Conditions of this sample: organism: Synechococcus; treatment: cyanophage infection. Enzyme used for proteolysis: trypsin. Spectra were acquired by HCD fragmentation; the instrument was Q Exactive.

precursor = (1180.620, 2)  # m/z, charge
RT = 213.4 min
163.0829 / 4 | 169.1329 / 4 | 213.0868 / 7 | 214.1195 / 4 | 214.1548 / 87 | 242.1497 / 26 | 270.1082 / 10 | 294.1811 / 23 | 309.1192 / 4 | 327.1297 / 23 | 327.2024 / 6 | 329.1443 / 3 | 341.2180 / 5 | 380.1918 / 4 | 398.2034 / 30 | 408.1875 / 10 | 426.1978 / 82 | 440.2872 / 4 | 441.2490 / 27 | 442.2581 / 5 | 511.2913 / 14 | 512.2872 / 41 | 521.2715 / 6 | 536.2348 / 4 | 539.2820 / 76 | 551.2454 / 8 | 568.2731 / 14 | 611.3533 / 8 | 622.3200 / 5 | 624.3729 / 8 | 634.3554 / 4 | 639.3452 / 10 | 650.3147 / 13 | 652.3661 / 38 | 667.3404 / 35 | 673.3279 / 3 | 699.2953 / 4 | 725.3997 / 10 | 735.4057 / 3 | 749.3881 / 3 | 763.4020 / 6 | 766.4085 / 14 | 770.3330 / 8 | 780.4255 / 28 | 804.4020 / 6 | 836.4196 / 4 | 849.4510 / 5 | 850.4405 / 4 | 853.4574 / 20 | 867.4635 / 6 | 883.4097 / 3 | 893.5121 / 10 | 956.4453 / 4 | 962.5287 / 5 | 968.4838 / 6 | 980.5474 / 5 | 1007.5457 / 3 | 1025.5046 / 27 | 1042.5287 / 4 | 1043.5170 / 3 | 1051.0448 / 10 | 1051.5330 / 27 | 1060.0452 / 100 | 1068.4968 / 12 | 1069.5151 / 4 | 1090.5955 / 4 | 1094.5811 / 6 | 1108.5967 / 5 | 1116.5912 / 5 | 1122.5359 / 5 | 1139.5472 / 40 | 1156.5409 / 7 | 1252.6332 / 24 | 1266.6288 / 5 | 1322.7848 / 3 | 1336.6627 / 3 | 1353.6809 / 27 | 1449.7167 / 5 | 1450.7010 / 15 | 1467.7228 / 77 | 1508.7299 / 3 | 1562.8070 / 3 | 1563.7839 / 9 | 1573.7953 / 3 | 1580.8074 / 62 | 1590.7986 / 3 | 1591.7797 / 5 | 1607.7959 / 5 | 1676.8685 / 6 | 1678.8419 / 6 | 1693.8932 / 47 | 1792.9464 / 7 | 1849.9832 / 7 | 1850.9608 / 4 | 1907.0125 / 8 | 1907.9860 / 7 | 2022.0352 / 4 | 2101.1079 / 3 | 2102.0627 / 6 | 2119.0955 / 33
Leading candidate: (+57.02)-ALPDGGVIINTLNGDQNVAFFK
Match confidence: 40%
Measured neutral mass: 2359.225 Da
Annotation: 213.0868 (int PD), 214.1195 (int NV), 214.1548 (a2), 242.1497 (b2), 270.1082 (int PDG), 294.1811 (y2), 327.1297 (int PDGG), 327.2024 (int GGVI), 329.1443 (int DGGV), 341.2180 (int IIN), 426.1978 (int PDGGV), 440.2872 (int VIIN), 441.2490 (y3), 512.2872 (y4), 539.2820 (int PDGGVI), 568.2731 (b6), 611.3533 (y5), 639.3452 (a7), 667.3404 (b7), 725.3997 (y6), 780.4255 (b8), 853.4574 (y7), 893.5121 (b9), 968.4838 (y8), 1007.5457 (b10), 1025.5046 (y9), 1051.0448 (y20-H2O^2+), 1051.5330 (y20-NH3^2+), 1060.0452 (y20^2+), 1090.5955 (b11-H2O), 1108.5967 (b11), 1116.5912 (y21^2+), 1139.5472 (y10), 1252.6332 (y11), 1336.6627 (y12-NH3), 1353.6809 (y12), 1449.7167 (y13-H2O), 1450.7010 (y13-NH3), 1467.7228 (y13), 1562.8070 (y14-H2O), 1563.7839 (y14-NH3), 1580.8074 (y14), 1676.8685 (y15-NH3), 1693.8932 (y15), 1792.9464 (y16), 1849.9832 (y17), 1907.0125 (y18), 2022.0352 (y19), 2102.0627 (y20-NH3), 2119.0955 (y20)